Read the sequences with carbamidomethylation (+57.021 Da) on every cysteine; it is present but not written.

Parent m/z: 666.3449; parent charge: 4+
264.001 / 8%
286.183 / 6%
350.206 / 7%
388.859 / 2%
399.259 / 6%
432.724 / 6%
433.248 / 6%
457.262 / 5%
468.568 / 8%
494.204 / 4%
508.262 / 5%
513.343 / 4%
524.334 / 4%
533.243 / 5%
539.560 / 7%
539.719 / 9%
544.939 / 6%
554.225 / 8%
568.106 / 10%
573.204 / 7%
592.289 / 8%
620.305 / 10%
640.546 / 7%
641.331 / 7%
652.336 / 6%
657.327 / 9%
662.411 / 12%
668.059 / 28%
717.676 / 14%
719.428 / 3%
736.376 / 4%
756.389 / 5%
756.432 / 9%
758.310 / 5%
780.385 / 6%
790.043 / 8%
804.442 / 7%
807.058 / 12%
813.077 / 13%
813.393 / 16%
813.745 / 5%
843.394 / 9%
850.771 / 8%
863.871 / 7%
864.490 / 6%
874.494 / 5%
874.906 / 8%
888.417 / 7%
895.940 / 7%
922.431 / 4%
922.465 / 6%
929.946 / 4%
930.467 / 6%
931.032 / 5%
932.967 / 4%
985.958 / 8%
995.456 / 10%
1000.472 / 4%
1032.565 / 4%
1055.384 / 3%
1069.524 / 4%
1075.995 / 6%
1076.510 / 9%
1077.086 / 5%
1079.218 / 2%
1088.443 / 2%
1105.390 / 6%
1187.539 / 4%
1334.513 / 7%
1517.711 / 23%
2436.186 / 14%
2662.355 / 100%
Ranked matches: not identified
Precursor neutral mass: 2661.350 Da

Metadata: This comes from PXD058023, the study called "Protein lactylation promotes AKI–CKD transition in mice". This one is from Mus musculus. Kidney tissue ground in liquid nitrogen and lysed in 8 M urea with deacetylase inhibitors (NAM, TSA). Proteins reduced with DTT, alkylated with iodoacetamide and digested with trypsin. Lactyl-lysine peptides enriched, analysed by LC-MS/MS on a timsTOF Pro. Conditions of this sample: material: kidney. Peptides were generated by digestion with trypsin. Acquisition was done on timsTOF Pro. Note that fragments of known charge are reported as if singly charged.